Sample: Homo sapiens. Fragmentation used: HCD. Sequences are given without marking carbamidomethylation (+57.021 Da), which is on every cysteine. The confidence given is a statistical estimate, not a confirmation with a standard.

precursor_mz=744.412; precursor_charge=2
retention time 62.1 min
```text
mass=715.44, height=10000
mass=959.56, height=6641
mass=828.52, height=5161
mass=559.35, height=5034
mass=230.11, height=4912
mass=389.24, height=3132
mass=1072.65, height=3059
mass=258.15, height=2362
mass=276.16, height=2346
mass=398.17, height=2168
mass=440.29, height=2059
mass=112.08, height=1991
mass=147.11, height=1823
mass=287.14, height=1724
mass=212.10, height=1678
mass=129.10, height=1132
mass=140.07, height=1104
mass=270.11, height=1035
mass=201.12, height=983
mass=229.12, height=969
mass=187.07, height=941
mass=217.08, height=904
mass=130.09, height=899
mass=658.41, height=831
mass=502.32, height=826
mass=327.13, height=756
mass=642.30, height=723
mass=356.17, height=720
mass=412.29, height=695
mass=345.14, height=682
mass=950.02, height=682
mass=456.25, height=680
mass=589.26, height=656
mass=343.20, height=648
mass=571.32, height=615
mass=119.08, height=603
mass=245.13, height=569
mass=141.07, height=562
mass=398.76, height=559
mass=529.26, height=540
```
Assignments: y(1) +K at 147.11; y(2) +E at 276.16; y(3) +I at 389.24; y(4) +L at 502.32; y(5) +G at 559.35; y(6) +V at 658.41; y(7) +G at 715.44; y(8) +L at 828.52; y(9) +M at 959.56; y(10) +L at 1072.65; b(2) +AD at 187.07; b(5) +TQL at 529.26; y(1)-H2O at 129.10; y(1)-NH3 at 130.09; y(2)-H2O at 258.15; b(3)-H2O at 270.11; b(4)-H2O at 398.17; b(6)-H2O at 642.30; int(TQ-H2O) at 212.10; int(DT) at 217.08; int(TQ) at 230.11; int(LM) at 245.13; int(DTQ-H2O) at 327.13; int(TQL) at 343.20; int(DTQ) at 345.14
Best match: ADTQLMLGVGLIEK
Chance of being right: 99%
Elemental formula: C65H114N16O21S
Calculated mass: 1486.8065 Da
Explained intensity: 80%
Residues whose order the peaks leave open: A1-D2, T3-Q4